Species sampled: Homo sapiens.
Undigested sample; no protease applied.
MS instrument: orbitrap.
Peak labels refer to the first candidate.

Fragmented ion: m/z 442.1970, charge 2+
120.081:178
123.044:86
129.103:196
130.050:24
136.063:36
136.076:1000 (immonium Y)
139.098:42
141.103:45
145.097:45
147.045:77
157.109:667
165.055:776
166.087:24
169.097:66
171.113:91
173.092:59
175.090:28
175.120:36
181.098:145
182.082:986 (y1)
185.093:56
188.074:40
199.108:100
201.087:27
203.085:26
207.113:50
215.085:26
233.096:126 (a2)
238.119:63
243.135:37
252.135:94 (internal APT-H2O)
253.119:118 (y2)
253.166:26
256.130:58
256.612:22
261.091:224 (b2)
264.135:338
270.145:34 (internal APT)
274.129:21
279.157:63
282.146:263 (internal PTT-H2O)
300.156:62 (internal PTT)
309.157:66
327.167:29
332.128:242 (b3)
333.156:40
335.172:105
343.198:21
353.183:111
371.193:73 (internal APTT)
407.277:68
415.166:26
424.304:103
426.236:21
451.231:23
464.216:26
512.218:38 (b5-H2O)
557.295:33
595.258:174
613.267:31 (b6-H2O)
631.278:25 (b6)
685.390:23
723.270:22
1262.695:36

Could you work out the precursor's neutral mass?
A neutral mass of 882.379 Da follows from (m/z − 1.00728) × 2.

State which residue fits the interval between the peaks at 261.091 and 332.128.
Spacing 71.037 -> alanine (A), residue mass 71.037.

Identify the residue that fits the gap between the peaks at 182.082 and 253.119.
The step is 71.037; alanine (A) has residue mass 71.037 and matches it.

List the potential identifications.
1) MEAPTTAY [very high]